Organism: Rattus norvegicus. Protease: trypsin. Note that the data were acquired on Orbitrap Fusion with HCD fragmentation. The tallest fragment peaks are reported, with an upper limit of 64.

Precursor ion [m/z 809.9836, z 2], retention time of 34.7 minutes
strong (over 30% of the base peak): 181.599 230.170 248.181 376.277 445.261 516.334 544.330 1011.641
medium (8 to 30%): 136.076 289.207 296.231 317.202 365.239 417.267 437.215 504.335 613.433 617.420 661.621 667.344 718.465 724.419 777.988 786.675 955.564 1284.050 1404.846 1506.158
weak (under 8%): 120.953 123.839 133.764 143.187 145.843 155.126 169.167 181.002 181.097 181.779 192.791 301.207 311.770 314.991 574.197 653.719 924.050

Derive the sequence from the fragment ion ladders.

Precursor at m/z 809.9836 and 2+, hence neutral mass 1617.953 Da.

Take water plus a proton (19.018) as the start and read the y series from the C-terminus:
y1 376.277: +357.259 = K(+229.16)
y2 504.335: +128.058 = Q
y3 617.420: +113.085 = L/I
y4 718.465: +101.045 = T
Delta mass, final y ion to intact peptide (MH+): 900.49 = an unresolved gap

b series from the N-terminal end, starting value H+ (1.007):
b1 317.202: +316.195 = S with the terminal +229.16
b2 445.261: +128.059 = Q
b3 544.330: +99.069 = V

The complement of y 718.465 lies 357.17 from b 544.330: an unresolved gap

Sequence with mass gaps: (tmt)-SQV(357.17 Da)TLQK(tmt). I and L are not distinguished.

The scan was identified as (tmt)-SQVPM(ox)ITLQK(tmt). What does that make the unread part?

PM(ox)I accounts for the 357.17 gap (calc. 357.172).
The whole peptide comes to 1617.953 Da, against 1617.953 measured.

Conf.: 99%
Assignments:
- 376.277: y1
- 504.335: y2
- 617.420: y3
- 718.465: y4
- 317.202: b1
- 445.261: b2
- 544.330: b3
- 1011.641: y7-CH4SO
- 724.419: b5-CH4SO
- 289.207: a1
- 417.267: a2
- 516.334: a3
- 777.988: p-CH4SO 2+
- 230.170: tag ion